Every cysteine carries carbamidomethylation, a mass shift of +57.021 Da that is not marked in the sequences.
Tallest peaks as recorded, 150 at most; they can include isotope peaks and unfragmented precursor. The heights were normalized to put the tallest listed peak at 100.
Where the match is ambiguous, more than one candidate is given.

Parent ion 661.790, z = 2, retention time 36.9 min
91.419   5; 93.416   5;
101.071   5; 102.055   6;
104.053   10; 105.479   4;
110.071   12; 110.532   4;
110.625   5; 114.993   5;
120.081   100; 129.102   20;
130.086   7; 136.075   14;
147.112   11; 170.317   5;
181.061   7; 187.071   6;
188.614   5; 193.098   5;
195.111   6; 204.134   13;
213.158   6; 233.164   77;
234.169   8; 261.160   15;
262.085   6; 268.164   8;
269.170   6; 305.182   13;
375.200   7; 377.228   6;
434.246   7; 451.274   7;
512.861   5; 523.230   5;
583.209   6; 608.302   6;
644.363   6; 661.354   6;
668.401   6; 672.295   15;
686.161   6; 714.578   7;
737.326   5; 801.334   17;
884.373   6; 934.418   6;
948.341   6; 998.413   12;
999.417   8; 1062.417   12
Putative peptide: FINM[+15.9949]EGYM[+15.9949]TGK
Confidence: 0.99
Next best: n/a
Mods: oxidation on M4 and oxidation on M8 | Bond coverage: 7 of 10 | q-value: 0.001 | Source protein: Pyridine nucleotide-disulfide oxidoreductase (HMP0721_2297, E6MJW2) | Species: Pseudoramibacter alactolyticus
Ion assignments:
immonium F: 120.081
a(2): 233.164
y(1)-H2O: 129.102
y(7): 801.334
b(2): 261.160
y(6): 672.295
immonium Y: 136.075
y(2): 204.134
y(3): 305.182
y(9): 1062.417
y(1): 147.112
immonium M: 104.053
a(2) M+1: 234.169
b(3): 375.200
y(1)-NH3: 130.086
NM[+15.9949] internal: 262.085
y(8)-CH4SO: 884.373
immonium E: 102.055
y(6)-CH4SO: 608.302
EG internal: 187.071

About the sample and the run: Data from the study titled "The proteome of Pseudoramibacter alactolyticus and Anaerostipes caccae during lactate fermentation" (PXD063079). Species in the dataset: Anaerostipes caccae and Pseudoramibacter alactolyticus. The sample: material: cells; time: mid-exponential phase. The peptides come from proteins digested with trypsin. The mass spectrometer used was Q Exactive, with HCD as the fragmentation method.